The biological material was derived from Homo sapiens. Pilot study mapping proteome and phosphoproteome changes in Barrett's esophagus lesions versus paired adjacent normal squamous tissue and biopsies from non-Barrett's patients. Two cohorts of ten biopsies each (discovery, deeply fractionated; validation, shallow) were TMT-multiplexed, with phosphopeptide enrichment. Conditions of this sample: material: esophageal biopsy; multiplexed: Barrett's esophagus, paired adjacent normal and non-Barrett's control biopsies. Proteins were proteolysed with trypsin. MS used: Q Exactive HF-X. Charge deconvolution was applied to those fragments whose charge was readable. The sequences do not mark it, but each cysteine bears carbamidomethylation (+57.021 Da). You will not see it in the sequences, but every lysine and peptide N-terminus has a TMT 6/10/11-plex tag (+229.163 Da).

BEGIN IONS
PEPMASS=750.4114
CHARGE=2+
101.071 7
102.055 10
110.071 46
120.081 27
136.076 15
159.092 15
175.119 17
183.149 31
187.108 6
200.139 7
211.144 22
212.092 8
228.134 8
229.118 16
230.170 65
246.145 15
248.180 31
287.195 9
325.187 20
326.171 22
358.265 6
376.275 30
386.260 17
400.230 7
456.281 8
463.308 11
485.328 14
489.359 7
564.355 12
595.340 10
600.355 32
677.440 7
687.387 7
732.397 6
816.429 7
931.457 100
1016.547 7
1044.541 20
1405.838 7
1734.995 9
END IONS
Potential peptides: {"GVVDSEDLPLNI": "98%"}
Elemental formula: C63[13C]4H111N14[15N]O23 | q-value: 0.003 | Observed mass: 1498.808 Da | Cleavage: one end was not made by the enzyme
Explained peaks:
102.055	imm. E
228.134	y2-18
229.118	y2-17
230.170	whole tag
246.145	y2
287.195	b1
325.187	internal PLN
326.171	internal DLP
358.265	a2
386.260	b2
456.281	y4
485.328	b3
600.355	b4
687.387	b5
816.429	b6
931.457	b7
1016.547	a8
1044.541	b8